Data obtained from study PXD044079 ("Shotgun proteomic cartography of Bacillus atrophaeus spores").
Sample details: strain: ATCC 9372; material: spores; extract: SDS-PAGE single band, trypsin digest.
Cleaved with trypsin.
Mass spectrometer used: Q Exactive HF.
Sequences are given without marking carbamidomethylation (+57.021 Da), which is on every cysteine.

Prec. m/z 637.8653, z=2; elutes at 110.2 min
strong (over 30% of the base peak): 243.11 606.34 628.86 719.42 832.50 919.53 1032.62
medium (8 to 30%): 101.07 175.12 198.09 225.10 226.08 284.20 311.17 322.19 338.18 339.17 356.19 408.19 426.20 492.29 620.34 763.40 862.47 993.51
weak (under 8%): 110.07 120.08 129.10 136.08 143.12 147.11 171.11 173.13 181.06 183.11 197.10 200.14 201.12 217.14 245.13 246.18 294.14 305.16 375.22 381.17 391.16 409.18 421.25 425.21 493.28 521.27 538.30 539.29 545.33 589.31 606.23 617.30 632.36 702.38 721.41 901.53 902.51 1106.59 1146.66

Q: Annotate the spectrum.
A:
- y1 +R, 175.12
- y2 +F, 322.19
- y3 +V, 421.25
- y4 +A, 492.29
- y5 +N, 606.34
- y6 +L, 719.42
- y7 +L, 832.50
- y8 +S, 919.53
- y9 +I, 1032.62
- y10 +N, 1146.66
- b2 +QN, 243.11
- b3 +I, 356.19
- y2-NH3, 305.16
- y5-NH3, 589.31
- y6-NH3, 702.38
- y8-H2O, 901.53
- y8-NH3, 902.51
- b2-H2O, 225.10
- b2-NH3, 226.08
- b3-H2O, 338.18
- b3-NH3, 339.17
- b4-H2O, 425.21
- b4-NH3, 426.20
- b5-H2O, 538.30
- b5-NH3, 539.29
- a1, 101.07
- prec-H2O 2+, 628.86
- internal IS-CO, 173.13
- internal IS-H2O, 183.11
- internal IS, 201.12
- imm. F, 120.08

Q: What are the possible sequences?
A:
1. QNISLLNAVFR - 99%
Probable co-eluting peptide: GLLMVMSGIEVK/2 at m/z 638.85, with y1 147.11, b2 171.11, y2 246.18, b3 284.20, y3 375.22, y5 545.33, y6 632.36, y7 763.40, y8 862.47, y9 993.51, y10 1106.59